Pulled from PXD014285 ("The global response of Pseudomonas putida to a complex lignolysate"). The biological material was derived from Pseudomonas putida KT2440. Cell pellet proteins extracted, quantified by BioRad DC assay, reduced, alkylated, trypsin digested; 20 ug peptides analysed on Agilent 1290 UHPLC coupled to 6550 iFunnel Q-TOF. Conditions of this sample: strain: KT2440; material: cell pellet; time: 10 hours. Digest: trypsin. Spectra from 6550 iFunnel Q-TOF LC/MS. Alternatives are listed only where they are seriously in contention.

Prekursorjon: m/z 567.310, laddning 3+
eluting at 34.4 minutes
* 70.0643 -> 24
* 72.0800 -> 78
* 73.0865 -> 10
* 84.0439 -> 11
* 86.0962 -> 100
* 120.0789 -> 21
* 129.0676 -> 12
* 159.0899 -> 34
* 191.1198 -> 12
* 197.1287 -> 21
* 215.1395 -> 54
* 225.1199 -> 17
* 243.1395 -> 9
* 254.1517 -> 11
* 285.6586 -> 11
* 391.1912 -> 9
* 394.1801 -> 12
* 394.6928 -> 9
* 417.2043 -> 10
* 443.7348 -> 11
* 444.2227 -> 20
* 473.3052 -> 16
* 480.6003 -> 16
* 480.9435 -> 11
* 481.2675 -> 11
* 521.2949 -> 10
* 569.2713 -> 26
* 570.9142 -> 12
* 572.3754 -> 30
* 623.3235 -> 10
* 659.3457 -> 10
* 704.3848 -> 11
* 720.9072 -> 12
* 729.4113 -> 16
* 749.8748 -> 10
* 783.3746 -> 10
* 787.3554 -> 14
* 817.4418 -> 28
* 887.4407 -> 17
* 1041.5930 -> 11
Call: EIPTFAPGDTVVVQVK
Match confidence: fairly high
Mods: none
Calculated monoisotopic mass: 1698.9192 Da
Intensity explained: 51%
Protein: Large ribosomal subunit protein bL19 (rplS, Q88MV3)
Position in protein: 17-32
Precursor neutral mass: 1698.908 Da
Peak assignments: 473.3052 is y4, 572.3754 is y5, 1041.5930 is y10, 521.2949 is y10^2+, 729.4113 is y14^2+, 659.3457 is b6, 225.1199 is b2-H2O, 215.1395 is a2, 70.0643 is immonium P, 72.0800 is immonium V, 84.0439 is immonium E-H2O, 86.0962 is immonium L/I, 120.0789 is immonium F